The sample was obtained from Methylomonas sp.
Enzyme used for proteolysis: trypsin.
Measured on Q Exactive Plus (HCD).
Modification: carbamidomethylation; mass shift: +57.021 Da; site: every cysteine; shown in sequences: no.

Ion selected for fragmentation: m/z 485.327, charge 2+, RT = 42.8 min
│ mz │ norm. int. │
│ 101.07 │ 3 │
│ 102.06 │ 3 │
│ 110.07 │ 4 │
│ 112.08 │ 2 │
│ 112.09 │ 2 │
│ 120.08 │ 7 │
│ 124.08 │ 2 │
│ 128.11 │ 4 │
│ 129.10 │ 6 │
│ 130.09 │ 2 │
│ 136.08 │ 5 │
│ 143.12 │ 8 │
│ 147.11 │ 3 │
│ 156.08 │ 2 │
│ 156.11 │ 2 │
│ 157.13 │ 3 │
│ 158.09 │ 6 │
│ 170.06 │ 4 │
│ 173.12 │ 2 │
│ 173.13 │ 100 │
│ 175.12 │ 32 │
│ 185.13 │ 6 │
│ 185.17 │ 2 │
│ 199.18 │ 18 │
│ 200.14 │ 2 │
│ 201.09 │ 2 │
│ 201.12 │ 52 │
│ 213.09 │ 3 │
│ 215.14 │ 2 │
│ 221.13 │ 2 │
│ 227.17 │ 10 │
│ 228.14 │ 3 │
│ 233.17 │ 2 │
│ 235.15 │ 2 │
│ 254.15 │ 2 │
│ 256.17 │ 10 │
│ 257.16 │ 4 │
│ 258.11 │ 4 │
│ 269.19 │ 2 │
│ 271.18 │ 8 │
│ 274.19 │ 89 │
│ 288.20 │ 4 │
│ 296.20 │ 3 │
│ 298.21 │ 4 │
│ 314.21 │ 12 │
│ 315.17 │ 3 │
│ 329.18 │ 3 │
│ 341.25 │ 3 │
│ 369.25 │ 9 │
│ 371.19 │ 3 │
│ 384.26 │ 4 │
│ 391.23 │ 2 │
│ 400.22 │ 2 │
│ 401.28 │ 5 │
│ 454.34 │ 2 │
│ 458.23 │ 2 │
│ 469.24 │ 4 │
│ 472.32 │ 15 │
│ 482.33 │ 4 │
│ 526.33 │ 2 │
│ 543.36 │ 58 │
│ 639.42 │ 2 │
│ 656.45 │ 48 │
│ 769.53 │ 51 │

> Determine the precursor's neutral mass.
By the relation M = (m/z − 1.00728) × 2, M is 968.639 Da.

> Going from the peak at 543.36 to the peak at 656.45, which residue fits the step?
The residue matching the gap of 113.09 is leucine or isoleucine (L/I), residue mass 113.08.

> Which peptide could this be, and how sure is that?
SILLAALLR (very high)

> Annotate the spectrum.
mz,ion
112.09,imm(R-NH3)
157.13,LA-CO internal
158.09,y(1)-NH3
173.13,a(2)
175.12,y(1)
185.13,LA internal
199.18,IL-CO internal
201.12,b(2)
227.17,IL internal
256.17,LAA internal
271.18,y(2)-NH3
288.20,y(2)
296.20,b(3)-H2O
298.21,LLA internal
314.21,b(3)
369.25,LLAA internal
384.26,y(3)-NH3
401.28,y(3)
472.32,y(4)
526.33,y(5)-NH3
543.36,y(5)
639.42,y(6)-NH3
656.45,y(6)
769.53,y(7)

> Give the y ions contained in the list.
y1, y2, y3, y4, y5, y6 and y7.

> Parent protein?
Transglutaminase-like domain-containing protein (A1356_03515, A0AA91DFX5, Methylomonas koyamae), residues 330 to 338; number of other genes with the same peptide: 1.

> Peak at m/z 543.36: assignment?
You are looking at y(5) at m/z 543.36, which corresponds to the last 5 residues (AALLR), charge 1+.